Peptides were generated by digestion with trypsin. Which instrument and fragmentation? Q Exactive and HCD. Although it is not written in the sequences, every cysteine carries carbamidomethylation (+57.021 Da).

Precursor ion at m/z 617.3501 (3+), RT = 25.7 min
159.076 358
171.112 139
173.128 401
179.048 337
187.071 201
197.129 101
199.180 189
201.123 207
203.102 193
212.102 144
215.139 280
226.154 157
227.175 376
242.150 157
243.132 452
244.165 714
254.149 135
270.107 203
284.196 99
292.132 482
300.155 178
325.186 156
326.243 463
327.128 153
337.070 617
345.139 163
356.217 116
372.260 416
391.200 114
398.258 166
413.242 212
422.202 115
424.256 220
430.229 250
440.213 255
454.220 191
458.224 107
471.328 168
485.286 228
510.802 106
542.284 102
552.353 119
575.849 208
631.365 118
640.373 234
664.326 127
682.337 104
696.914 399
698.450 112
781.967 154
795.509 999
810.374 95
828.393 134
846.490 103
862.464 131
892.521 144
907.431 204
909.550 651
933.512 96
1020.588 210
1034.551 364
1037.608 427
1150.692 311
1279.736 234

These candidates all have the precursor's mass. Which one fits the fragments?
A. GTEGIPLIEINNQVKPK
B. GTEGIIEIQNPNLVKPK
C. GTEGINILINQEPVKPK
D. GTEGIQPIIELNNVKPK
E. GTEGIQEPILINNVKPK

B; GTEGIIEIQNPNLVKPK. Matched b and y ions per candidate: 9 for A, 18 for B, 10 for C, 9 for D and 9 for E.

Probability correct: 0.99
Assignments: 159.08 -> b2 | 171.11 -> internal GI | 187.07 -> internal EG | 199.18 -> internal II-CO | 212.10 -> internal NP | 215.14 -> internal IE-CO | 226.15 -> y2-H2O | 227.18 -> internal II | 242.15 -> internal IQ | 243.13 -> internal IE | 244.17 -> y2 | 270.11 -> b3-H2O | 284.20 -> y5-NH3++ | 300.16 -> internal EGI | 325.19 -> internal PNL | 327.13 -> b4-H2O | 345.14 -> b4 | 356.22 -> internal IIE | 372.26 -> y3 | 398.26 -> y7++ | 413.24 -> internal EGII | 424.26 -> internal PNLV | 430.23 -> a5 | 440.21 -> b5-H2O | 458.22 -> b5 | 471.33 -> y4 | 552.35 -> internal PNLVK | 575.85 -> y10++ | 631.37 -> y11-H2O++ | 640.37 -> y11++ | 682.34 -> b7-H2O | 696.91 -> y12++ | 698.45 -> y6 | 781.97 -> y14++ | 795.51 -> y7 | 846.49 -> y15++ | 892.52 -> y8-NH3 | 909.55 -> y8 | 1020.59 -> y9-NH3 | 1037.61 -> y9 | 1150.69 -> y10 | 1279.74 -> y11